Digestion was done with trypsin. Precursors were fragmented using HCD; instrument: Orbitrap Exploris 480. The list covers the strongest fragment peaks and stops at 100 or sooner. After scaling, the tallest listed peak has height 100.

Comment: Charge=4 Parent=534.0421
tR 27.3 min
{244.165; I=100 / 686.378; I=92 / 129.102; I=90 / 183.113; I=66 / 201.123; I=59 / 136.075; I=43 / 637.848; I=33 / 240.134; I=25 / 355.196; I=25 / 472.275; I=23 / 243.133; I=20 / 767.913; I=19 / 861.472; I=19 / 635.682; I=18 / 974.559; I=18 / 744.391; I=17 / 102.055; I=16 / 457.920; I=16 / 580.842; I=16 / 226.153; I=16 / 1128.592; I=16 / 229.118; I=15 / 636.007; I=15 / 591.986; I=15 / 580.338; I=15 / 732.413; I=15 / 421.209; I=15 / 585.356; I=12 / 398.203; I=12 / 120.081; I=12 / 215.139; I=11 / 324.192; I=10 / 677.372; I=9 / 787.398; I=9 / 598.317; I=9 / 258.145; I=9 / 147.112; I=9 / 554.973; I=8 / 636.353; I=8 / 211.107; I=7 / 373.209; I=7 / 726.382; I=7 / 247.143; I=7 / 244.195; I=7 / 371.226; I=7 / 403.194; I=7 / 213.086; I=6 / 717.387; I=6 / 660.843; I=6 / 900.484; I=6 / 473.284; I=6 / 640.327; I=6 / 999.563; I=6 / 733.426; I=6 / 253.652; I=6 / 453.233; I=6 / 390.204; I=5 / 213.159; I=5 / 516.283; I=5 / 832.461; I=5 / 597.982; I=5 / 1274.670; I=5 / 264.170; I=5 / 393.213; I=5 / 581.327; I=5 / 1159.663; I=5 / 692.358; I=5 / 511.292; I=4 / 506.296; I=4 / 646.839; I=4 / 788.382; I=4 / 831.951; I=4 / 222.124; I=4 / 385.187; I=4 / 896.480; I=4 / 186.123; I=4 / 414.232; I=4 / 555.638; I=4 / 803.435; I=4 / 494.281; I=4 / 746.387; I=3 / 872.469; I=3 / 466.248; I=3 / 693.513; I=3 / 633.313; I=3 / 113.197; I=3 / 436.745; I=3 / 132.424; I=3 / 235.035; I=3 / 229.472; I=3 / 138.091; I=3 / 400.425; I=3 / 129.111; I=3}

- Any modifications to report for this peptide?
  Yep: deamidation on N8.

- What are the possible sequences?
  #1 EVLEKYPN[+0.9840]GKIEFIVEPK | secure, 99%

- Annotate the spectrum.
  a(1) 102.055, imm F 120.081, y(1)-18 129.102, imm Y 136.075, y(1) 147.112, int. GK 186.123, a(2) 201.123, b(2)-18 211.107, int. PN[+0.9840] 213.086, int. VL 213.159, int. LE-28 215.139, y(2)-18 226.153, b(2) 229.118, int. EK-18 240.134, int. LE 243.133, y(2) 244.165, int. EK 258.145, b(3)-18 324.192, y(3)-18 355.196, int. LEK 371.226, y(3) 373.209, int. IEF 390.204, int. PN[+0.9840]GK 398.203, int. EKY-18 403.194, int. N[+0.9840]GKI 414.232, int. EKY 421.209, b(4)-18 453.233, y(12)^3+ 457.920, y(4) 472.275, y(14)^3+ 554.973, y(10)^2+ 580.338, y(10)^2+ M+1 580.842, b(5)-18 581.327, y(5) 585.356, y(15)^3+ 597.982, y(15)^3+ M+1 598.317, y(16)^3+ 635.682, y(11)^2+ 637.848, int. PN[+0.9840]GKIE 640.327, y(12)-18^2+ 677.372, y(12)^2+ 686.378, b(12)-18^2+ 692.358, b(6)-18 744.391, y(13)^2+ 767.913, y(14)^2+ 831.951, y(7) 861.472, b(15)-17^2+ 872.469, y(15)^2+ 896.480, y(8) 974.559, y(10) 1159.663